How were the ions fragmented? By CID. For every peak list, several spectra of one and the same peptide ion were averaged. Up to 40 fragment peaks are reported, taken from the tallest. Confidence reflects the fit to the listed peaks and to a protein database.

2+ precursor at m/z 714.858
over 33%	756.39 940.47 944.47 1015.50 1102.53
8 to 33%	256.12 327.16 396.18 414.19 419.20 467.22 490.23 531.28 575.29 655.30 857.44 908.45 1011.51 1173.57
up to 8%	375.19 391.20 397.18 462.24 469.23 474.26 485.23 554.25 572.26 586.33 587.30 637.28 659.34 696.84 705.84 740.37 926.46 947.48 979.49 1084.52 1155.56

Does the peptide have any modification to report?
Yes, modified as follows: acetylation on the N-terminus.

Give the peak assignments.
256.12 = b3, 327.16 = b4, 375.19 = y3, 396.18 = b5-H2O, 414.19 = b5, 467.22 = b6-H2O, 474.26 = y4, 485.23 = b6, 531.28 = y5, 554.25 = b7-H2O, 572.26 = b7, 587.30 = y12^2, 655.30 = b8-H2O, 659.34 = y6, 705.84 = precursor-H2O^2, 756.39 = y7, 857.44 = y8, 926.46 = y9-H2O, 944.47 = y9, 1015.50 = y10, 1084.52 = y11-H2O, 1102.53 = y11, 1155.56 = y12-H2O, 1173.57 = y12

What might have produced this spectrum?
(ac)-AAAASASTPQGVAER
Reliability: confident

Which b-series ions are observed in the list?
b3, b4, b5, b6 and b7.